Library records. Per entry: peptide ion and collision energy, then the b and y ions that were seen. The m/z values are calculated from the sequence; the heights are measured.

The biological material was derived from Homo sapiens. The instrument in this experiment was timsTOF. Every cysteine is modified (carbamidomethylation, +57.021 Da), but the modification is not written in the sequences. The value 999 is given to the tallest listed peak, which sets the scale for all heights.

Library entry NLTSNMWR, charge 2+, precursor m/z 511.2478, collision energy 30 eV
• 361.198 → 390 (y(2)),
• 492.239 → 511 (y(3)),
• 606.282 → 766 (y(4)),
• 661.297 → 511 (b(6)),
• 693.314 → 999 (y(5)),
• 794.361 → 721 (y(6)),
• 847.377 → 451 (b(7)),
• 907.445 → 398 (y(7))

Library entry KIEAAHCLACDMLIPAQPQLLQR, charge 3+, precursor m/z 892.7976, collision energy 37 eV
• 525.806 → 844 (y(9)++),
• 529.346 → 316 (y(4)),
• 582.348 → 57 (y(10)++),
• 635.289 → 399 (b(11)++),
• 700.810 → 424 (b(12)++),
• 754.457 → 497 (y(6)),
• 757.352 → 399 (b(13)++),
• 813.894 → 999 (b(14)++),
• 882.516 → 212 (y(7)),
• 897.939 → 409 (b(16)++),
• 1050.605 → 543 (y(9)),
• 1131.066 → 336 (b(20)++),
• 1218.103 → 404 (y(21)++)

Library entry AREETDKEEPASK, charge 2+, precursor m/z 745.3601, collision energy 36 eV
• 402.235 → 459 (y(4)),
• 486.231 → 489 (b(4)),
• 531.277 → 999 (y(5)),
• 587.278 → 846 (b(5)),
• 660.320 → 581 (y(6)),
• 702.305 → 693 (b(6)),
• 788.415 → 479 (y(7)),
• 1004.490 → 336 (y(9)),
• 1088.485 → 764 (b(9))

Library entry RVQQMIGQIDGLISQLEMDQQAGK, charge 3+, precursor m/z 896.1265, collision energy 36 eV
• 471.253 → 682 (b(8)++),
• 510.245 → 737 (y(9)++),
• 512.294 → 531 (b(4)),
• 531.289 → 999 (y(5)),
• 613.819 → 655 (b(11)++),
• 643.334 → 262 (b(5)),
• 646.315 → 531 (y(6)),
• 670.361 → 523 (b(12)++),
• 674.332 → 510 (y(12)++),
• 756.419 → 441 (b(6)),
• 770.419 → 627 (b(14)++),
• 777.356 → 289 (y(7)),
• 813.440 → 296 (b(7)),
• 816.898 → 613 (y(15)++),
• 906.399 → 551 (y(8)),
• 937.470 → 593 (y(17)++),
• 941.499 → 475 (b(8)),
• 1019.483 → 351 (y(9)),
• 1078.546 → 696 (b(19)++),
• 1147.541 → 165 (y(10)),
• 1226.631 → 565 (b(11)),
• 1234.573 → 234 (y(11)),
• 1339.715 → 386 (b(12))